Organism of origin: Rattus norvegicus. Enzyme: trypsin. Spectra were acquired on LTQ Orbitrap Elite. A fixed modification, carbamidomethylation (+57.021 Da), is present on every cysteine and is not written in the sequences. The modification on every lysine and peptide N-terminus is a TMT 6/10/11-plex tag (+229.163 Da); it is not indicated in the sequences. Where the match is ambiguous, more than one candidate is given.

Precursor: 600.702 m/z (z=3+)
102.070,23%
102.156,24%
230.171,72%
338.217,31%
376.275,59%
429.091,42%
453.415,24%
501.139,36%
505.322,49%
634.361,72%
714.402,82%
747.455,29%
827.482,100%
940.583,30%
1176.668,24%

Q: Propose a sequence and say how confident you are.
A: DQQILLLLEEK (confidence 99%)

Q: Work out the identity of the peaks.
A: 230.171 cleaved tag; 376.275 y1; 505.322 y2; 634.361 y3; 714.402 b4; 747.455 y4; 827.482 b5; 940.583 b6

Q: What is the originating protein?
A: A-kinase anchor protein 13 (Akap13, F1M3G7), residues 2316 to 2326.

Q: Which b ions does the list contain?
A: b4, b5 and b6.

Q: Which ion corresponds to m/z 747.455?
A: The peak at m/z 747.455 is y4: the last 4 residues (LEEK), charge 1+.